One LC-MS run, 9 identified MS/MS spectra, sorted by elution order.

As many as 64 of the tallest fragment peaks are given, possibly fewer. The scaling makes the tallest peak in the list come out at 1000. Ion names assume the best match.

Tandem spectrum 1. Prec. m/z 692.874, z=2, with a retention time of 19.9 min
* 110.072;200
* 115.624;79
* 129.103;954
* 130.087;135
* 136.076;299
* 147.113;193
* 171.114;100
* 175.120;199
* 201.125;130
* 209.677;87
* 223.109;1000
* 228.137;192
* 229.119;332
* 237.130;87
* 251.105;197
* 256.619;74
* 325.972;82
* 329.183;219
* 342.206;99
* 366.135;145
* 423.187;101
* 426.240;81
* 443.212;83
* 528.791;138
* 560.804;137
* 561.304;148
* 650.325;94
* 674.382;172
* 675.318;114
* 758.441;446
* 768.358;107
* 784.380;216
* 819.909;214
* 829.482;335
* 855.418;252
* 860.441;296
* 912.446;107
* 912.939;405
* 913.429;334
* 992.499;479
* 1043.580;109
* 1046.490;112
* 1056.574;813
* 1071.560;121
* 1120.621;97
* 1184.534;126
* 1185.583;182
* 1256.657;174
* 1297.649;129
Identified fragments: y1 +R 175.120, y5 561.304, y6 +I 674.382, y8 +GE 860.441, y10 +PV 1056.574, y10²⁺ 528.791, y12 +AE 1256.657, b3 +KAE 329.183, b4 +P 426.240
Ranked matches:
  KAEPVGEITDAVR	high
PTMs: none
Monoisotopic mass: 1383.7358 Da
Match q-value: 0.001
Order taken from the database: A2-E3, G6-E7, T9-V12

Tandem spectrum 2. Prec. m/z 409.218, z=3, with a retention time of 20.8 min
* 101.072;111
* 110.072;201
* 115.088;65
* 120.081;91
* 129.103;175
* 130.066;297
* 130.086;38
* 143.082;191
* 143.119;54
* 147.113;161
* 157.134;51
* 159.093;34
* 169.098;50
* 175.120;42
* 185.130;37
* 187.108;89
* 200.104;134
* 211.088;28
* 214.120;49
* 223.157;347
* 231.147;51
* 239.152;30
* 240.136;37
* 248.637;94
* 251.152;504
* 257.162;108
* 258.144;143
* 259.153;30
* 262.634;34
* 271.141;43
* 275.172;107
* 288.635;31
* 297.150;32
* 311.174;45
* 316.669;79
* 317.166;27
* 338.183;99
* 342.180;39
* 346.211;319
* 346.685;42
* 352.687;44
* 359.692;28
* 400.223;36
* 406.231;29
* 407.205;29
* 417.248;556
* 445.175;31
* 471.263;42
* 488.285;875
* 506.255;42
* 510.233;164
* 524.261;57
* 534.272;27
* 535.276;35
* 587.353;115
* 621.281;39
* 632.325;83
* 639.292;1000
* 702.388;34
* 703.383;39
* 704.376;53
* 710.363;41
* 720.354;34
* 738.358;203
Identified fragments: y1 +K 147.113, y2 +Q 275.172, y3 +A 346.211, y4 +A 417.248, y5 +A 488.285, y6 +V 587.353, y7 +D 702.388, b2 +HI 251.152, b3 +S 338.183, b4 +W 524.261, b4²⁺ 262.634, b5 +D 639.292, b6 +V 738.358, y1-H2O 129.103, y1-NH3 130.086, y2-H2O 257.162, y2-NH3 258.144, y4-NH3 400.223, y5-NH3 471.263, b4-H2O 506.255, b5-H2O 621.281, b6-H2O 720.354, a2 223.157, a6 710.363, AA-CO internal 115.088, AA internal 143.082, AQ internal 200.104, AAA internal 214.120, AAQ internal 271.141, AAAQ internal 342.180, Q immonium 101.072, H immonium 110.072, W immonium 159.093
Ranked matches:
  HISWDVAAAQK	very high
PTMs: none
Monoisotopic mass: 1224.6251 Da
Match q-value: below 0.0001
Order taken from the database: H1-I2

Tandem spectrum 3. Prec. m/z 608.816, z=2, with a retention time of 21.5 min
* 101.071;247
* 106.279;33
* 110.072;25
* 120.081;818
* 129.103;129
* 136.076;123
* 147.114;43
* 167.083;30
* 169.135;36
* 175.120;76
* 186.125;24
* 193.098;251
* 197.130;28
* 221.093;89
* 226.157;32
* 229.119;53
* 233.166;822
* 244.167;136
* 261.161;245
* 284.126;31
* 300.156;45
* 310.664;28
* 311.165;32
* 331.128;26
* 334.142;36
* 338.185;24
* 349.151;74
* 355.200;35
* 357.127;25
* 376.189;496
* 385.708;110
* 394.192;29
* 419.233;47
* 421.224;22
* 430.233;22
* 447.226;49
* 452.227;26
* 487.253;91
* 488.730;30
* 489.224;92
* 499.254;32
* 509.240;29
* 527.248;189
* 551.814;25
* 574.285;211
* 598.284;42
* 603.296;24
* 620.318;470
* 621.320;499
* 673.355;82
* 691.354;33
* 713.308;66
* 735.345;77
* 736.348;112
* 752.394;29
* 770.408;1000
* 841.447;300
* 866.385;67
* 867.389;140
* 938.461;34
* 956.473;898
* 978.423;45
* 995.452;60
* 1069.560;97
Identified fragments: y1 +K 147.114, y2 +P 244.167, y4 +GE 430.233, y5 +G 487.253, y6 +S 574.285, y7 +V 673.355, y8 +P 770.408, y8²⁺ 385.708, y9 +A 841.447, y9²⁺ 421.224, y10 +D 956.473, y11 +L 1069.560, b2 +FL 261.161, b3 +D 376.189, b4 +A 447.226, y1-H2O 129.103, y2-H2O 226.157, y3-H2O 355.200, y8-H2O 752.394, y10-H2O 938.461, a2 233.166, a4 419.233, PV-CO internal 169.135, PV internal 197.130, LD internal 229.119, DAP internal 284.126, LDA internal 300.156, SGGE internal 331.128, PVSGGE internal 527.248, F immonium 120.081
Ranked matches:
  FLDAPVSGGEPK	very high
PTMs: none
Monoisotopic mass: 1215.6136 Da
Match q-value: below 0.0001
Order taken from the database: G9-E10
Looks chimeric with: GYQMDPANYR (2+, m/z 607.77): y1 175.120, b2 221.093, y2 338.185, b3 349.151, y3 452.227, y5 620.318, y6 735.345, y7 866.385

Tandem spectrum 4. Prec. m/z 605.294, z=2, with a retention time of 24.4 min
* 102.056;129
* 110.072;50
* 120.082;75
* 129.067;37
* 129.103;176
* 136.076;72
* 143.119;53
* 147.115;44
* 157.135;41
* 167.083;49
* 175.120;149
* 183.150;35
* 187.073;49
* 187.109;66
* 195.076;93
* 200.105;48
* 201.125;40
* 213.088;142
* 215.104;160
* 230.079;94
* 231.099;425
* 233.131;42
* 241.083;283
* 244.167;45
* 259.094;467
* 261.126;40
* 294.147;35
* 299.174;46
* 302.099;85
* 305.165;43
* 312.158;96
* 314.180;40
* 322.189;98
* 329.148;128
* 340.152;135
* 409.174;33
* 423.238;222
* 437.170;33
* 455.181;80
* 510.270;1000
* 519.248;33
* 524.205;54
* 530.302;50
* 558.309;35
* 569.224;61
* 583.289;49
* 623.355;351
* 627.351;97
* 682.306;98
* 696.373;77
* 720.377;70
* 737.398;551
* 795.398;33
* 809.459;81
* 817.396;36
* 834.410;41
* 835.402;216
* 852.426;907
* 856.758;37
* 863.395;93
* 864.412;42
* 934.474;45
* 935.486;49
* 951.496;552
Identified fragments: y1 +R 175.120, y2 +F 322.189, y3 +T 423.238, y4 +S 510.270, y5 +L 623.355, y6 +N 737.398, y7 +D 852.426, y8 +V 951.496, b2 +EE 259.094, y2-NH3 305.165, y6-NH3 720.377, y7-H2O 834.410, y7-NH3 835.402, y8-NH3 934.474, b2-H2O 241.083, b3-H2O 340.152, b4-H2O 455.181, b5-H2O 569.224, b6-H2O 682.306, a1 102.056, a2 231.099, VD-CO internal 187.109, LS internal 201.125, VD internal 215.104, DN internal 230.079, VDN internal 329.148, F immonium 120.082, y8-NH3+i 935.486
Ranked matches:
  EEVDNLSTFR	very high
PTMs: none
Monoisotopic mass: 1208.5673 Da
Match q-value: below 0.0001
Order taken from the database: none

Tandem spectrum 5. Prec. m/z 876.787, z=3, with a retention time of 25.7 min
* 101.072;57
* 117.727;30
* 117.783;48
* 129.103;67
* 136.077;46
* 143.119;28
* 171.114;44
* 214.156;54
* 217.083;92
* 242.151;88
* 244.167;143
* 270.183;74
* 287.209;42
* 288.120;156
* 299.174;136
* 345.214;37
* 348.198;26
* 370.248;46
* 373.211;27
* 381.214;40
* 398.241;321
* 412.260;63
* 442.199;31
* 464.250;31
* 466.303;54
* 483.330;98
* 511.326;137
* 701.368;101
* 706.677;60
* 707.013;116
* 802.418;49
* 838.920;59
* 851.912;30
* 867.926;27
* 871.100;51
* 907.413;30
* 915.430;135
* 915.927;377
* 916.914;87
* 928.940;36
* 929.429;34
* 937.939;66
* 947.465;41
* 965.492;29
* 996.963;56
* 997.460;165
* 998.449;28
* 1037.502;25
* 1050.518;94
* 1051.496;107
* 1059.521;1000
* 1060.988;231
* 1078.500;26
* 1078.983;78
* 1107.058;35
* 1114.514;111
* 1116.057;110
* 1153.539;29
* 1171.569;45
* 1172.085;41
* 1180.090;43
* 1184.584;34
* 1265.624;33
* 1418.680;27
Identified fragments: y2 +PK 244.167, y3 +T 345.214, y7 701.368, y8 +T 802.418, y9 +Y 965.492, y15²⁺ 838.920, y19²⁺ 1059.521, y20²⁺ +I 1116.057, y21²⁺ +Q 1180.090, b3 +VGL 270.183, b4 +Q 398.241, b5 +I 511.326, b20²⁺ 1107.058, y9-H2O 947.465, y17-H2O²⁺ 937.939, y19-H2O²⁺ 1050.518, y21-NH3²⁺ 1171.569, b4-NH3 381.214, b22-NH3²⁺ 1184.584, a2 129.103, a4 370.248, a5 483.330, precursor-NH3³⁺ 871.100, GL-CO internal 143.119, GL internal 171.114, LQ-CO internal 214.156, TD internal 217.083, LQ internal 242.151, GLQ internal 299.174, GLQI internal 412.260, PQTD internal 442.199, Q immonium 101.072, Y immonium 136.077
Ranked matches:
  VGLQIPQTDSRYPAHYTPGMATPK	high
PTMs: none
Monoisotopic mass: 2627.3166 Da
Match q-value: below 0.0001
Order taken from the database: V1-L3, P6-D9, S10-H15, P18-M20, P23-K24

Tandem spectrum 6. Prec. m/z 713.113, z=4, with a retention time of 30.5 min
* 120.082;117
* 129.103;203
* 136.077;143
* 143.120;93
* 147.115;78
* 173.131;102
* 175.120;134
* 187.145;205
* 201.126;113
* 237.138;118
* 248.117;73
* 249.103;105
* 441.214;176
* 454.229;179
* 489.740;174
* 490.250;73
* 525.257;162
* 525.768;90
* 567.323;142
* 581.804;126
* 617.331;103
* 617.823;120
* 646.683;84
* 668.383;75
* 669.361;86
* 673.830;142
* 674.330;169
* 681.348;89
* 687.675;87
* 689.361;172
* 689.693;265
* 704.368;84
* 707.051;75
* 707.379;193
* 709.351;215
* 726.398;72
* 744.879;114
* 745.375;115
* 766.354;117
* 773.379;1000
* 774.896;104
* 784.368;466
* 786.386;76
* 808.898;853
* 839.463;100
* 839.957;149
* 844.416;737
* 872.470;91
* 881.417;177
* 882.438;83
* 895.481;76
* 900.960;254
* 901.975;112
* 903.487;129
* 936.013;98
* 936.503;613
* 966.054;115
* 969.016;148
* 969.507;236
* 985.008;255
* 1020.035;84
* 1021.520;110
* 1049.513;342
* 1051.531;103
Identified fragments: y1 +R 175.120, y11²⁺ 673.830, y12²⁺ +A 709.351, y13²⁺ +A 744.879, y14²⁺ +G 773.379, y15²⁺ +A 808.898, y16²⁺ +A 844.416, y17²⁺ +L 900.960, y19²⁺ +PA 985.008, y20³⁺ +P 689.361, b2 +VH 237.138, b7 784.368, b8 +P 881.417, b8²⁺ 441.214, b9²⁺ +P 489.740, b10 +A 1049.513, b10²⁺ 525.257, b11²⁺ +L 581.804, b14²⁺ +AAG 681.348, b7-H2O 766.354, a10 1021.520, F immonium 120.082, Y immonium 136.077, y11²⁺+i 674.330, y20³⁺+i 689.693, y13²⁺+i 745.375
Ranked matches:
  VHVGFEDPPALAAGAASEEEALGHYRR	very high
PTMs: none
Monoisotopic mass: 2848.3893 Da
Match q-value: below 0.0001
Order taken from the database: V1-H2, V3-D7, S17-R26

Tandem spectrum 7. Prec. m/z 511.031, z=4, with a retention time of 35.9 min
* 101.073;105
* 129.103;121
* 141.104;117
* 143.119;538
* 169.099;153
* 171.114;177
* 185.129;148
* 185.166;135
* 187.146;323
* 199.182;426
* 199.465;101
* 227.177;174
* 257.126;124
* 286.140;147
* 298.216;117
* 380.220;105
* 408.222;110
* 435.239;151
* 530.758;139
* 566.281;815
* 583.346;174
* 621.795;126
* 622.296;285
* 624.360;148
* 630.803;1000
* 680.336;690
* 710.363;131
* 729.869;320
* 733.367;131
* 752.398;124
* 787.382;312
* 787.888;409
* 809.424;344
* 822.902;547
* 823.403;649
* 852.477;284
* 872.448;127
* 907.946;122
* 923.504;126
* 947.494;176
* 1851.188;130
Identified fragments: y3 +PYR 435.239, y6²⁺ +SHR 408.222, y8²⁺ +MN 530.758, y9²⁺ +A 566.281, y10²⁺ +E 630.803, y11²⁺ +V 680.336, y12²⁺ +V 729.869, y13²⁺ +D 787.382, y14²⁺ +A 822.902, y15²⁺ +V 872.448, y16²⁺ +A 907.946, b2 +LL 227.177, b3 +A 298.216, b6 +VAD 583.346, y10-H2O²⁺ 621.795, y10-NH3²⁺ 622.296, a2 199.182, AV-CO internal 143.119, AV internal 171.114, LA internal 185.129, VAD internal 286.140, y13²⁺+i 787.888, y14²⁺+i 823.403
Ranked matches:
  LLAVADVVEAMNSHRPYR	high
PTMs: none
Monoisotopic mass: 2040.0575 Da
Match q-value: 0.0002
Order taken from the database: M11-N12, S13-R15, P16-R18

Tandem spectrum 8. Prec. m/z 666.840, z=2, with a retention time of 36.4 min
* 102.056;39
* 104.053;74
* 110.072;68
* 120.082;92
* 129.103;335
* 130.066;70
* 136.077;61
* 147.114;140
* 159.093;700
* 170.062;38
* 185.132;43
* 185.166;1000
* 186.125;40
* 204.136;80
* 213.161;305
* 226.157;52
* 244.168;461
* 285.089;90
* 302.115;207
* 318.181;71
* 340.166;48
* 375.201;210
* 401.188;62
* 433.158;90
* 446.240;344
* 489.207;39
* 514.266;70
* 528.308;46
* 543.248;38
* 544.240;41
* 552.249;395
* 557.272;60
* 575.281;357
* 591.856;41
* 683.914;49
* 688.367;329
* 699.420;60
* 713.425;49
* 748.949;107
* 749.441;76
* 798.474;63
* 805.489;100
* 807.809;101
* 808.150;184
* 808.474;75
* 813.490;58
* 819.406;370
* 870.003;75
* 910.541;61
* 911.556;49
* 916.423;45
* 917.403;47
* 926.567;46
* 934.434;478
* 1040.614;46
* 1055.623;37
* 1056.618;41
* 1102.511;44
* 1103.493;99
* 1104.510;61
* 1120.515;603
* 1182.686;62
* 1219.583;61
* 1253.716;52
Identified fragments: y1 +K 147.114, y2 +G 204.136, y3 +N 318.181, y4 +G 375.201, y5 +A 446.240, y6 +E 575.281, y7 +L 688.367, y8 +M 819.406, y9 +D 934.434, y10 +W 1120.515, y11 +V 1219.583, b2 +LV 213.161, b4 +WD 514.266, y1-H2O 129.103, y2-H2O 186.125, y6-H2O 557.272, y9-H2O 916.423, y9-NH3 917.403, y10-H2O 1102.511, y10-NH3 1103.493, y10-NH3²⁺ 552.249, a2 185.166, WD internal 302.115, WDM internal 433.158, DMLE internal 489.207, E immonium 102.056, M immonium 104.053, W immonium 159.093
Ranked matches:
  LVWDMLEAGNGK	very high
PTMs: none
Monoisotopic mass: 1331.6544 Da
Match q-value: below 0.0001
Order taken from the database: none

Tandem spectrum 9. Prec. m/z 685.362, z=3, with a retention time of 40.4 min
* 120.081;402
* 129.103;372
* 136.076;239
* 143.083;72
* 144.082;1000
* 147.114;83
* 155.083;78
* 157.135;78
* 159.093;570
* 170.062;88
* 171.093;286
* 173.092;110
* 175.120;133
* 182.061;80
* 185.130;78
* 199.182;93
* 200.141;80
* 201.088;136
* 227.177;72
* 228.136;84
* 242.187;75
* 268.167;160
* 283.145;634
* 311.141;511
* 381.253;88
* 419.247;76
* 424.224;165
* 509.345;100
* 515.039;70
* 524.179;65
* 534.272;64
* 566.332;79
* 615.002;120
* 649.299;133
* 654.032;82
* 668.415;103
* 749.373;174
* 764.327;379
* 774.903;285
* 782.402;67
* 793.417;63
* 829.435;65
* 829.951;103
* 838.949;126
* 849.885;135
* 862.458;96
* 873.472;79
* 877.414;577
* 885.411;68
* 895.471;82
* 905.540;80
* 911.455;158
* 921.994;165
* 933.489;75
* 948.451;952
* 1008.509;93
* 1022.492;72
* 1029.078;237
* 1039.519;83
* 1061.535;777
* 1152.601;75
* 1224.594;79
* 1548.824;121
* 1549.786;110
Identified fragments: y1 +K 147.114, y7 749.373, y8 +L 862.458, y9 +A 933.489, b2 +AE 201.088, b9 1008.509, y1-H2O 129.103, b7-H2O 764.327, b8-H2O 877.414, a2 173.092
Ranked matches:
  AEVDTEHLLLALSDSDVVK	high
PTMs: none
Monoisotopic mass: 2053.0579 Da
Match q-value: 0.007
Order taken from the database: A1-E2, V3-L9, S13-V18

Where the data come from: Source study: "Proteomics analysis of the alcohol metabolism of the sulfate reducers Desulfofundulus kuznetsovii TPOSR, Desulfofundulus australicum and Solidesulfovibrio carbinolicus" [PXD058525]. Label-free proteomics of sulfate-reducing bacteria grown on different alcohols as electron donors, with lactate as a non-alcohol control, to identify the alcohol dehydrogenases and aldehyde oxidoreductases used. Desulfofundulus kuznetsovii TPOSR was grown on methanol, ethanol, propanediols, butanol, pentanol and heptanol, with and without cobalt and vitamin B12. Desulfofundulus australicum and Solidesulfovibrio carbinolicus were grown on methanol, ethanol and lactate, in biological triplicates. Sample conditions: material: cells; genotype: wild type; treatment: electron donor: methanol; dose: 20 mM; medium: sulfate basal medium with cobalt and vitamin B12; time: mid-exponential phase. Protease: trypsin. The mass spectrometer used was Orbitrap Exploris 480, with HCD as the fragmentation method.